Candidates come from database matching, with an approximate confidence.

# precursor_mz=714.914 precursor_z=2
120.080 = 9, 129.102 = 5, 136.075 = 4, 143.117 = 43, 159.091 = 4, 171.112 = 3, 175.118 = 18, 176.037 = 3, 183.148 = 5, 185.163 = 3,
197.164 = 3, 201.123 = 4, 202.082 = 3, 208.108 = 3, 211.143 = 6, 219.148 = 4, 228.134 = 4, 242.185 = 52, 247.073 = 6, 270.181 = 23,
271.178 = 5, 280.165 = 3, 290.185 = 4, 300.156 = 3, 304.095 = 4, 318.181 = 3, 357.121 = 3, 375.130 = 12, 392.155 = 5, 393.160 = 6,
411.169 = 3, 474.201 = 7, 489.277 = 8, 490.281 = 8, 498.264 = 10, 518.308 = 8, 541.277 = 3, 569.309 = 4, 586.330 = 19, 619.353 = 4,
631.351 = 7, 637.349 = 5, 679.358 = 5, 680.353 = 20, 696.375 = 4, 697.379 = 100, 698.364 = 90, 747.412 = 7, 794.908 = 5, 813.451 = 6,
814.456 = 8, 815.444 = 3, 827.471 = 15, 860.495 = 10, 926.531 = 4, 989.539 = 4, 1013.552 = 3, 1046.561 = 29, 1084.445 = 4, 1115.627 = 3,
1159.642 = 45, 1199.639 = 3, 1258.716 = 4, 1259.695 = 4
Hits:
1. [Carbamidomethyl]-LVLGELQTPFVR | 0.80
Fragment ions: y1 at 175.118, y4 at 518.308, y5 at 619.353, y6 at 747.412, y7 at 860.495, y8 at 989.539, y9 at 1046.561, y10 at 1159.642, y11 at 1258.716, b1 at 171.112, b2 at 270.181, a1 at 143.117, a2 at 242.185, LGE internal at 300.156, F immonium at 120.080

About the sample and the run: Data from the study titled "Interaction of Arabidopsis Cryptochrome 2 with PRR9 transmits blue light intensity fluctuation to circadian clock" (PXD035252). The material is from Arabidopsis thaliana. Conditions of this sample: genotype: PRR9:PRR9-GFP transgenic; material: seedlings; treatment: blue light 40 µmol m-2 s-1; time: 5 h blue light from ZT0 (ZT5); medium: MS medium with 3% sucrose; extract: GFP-Trap immunoprecipitation of PRR9-GFP, on-bead trypsin digest. Protease for the digest: trypsin. Which instrument and fragmentation? Orbitrap Fusion Lumos and HCD.